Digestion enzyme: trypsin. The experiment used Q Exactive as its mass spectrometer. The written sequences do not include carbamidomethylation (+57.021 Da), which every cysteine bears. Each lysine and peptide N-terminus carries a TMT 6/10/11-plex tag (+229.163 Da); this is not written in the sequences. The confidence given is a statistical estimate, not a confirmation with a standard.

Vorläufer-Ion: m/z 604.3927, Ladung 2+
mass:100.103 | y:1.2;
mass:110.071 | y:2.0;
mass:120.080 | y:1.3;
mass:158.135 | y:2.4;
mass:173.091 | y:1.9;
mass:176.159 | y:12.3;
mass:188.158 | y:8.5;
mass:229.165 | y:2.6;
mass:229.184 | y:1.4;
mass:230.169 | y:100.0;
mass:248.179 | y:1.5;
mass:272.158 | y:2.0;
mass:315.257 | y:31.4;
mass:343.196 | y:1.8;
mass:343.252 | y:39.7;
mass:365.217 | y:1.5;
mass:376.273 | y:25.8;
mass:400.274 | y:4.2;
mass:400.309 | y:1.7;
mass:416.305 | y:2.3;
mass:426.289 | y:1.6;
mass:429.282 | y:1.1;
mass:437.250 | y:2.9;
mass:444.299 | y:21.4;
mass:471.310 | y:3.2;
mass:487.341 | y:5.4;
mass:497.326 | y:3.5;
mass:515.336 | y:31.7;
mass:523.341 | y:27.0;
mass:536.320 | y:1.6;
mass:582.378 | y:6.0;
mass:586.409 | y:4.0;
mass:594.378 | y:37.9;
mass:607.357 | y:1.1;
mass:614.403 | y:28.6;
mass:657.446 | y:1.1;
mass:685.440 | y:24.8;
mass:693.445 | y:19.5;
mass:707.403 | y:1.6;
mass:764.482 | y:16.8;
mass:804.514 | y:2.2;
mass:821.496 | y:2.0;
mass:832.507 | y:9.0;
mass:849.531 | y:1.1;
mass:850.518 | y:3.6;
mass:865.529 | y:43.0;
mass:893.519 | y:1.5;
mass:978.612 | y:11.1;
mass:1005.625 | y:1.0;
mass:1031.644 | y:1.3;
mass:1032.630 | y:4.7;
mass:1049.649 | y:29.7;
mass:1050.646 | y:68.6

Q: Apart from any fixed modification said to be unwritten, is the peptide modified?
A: The answer is no.

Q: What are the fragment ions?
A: {"y(1)": 376.27, "y(2)": 523.34, "y(3)": 594.38, "y(4)": 693.45, "y(5)": 764.48, "y(6)": 865.53, "b(1)": 343.25, "b(2)": 444.30, "b(3)": 515.34, "b(4)": 614.40, "b(5)": 685.44, "b(6)": 832.51, "b(2)-H2O": 426.29, "b(3)-H2O": 497.33, "a(1)": 315.26, "a(2)": 416.31, "a(3)": 487.34, "a(4)": 586.41, "a(5)": 657.45, "a(6)": 804.51, "internal TA": 173.09, "internal TAV": 272.16, "internal TAVA": 343.20, "immonium F": 120.08, "tag ion": 230.17}

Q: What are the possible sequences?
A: {"ITAVAFK": 0.99}

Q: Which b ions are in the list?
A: b1, b2, b3, b4, b5 and b6.

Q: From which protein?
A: VWFA domain-containing protein (NEMVEDRAFT_v1g207953, A7S7E3), residues 2937 to 2943.

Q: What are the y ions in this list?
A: y1, y2, y3, y4, y5 and y6.

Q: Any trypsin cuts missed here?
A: There are none.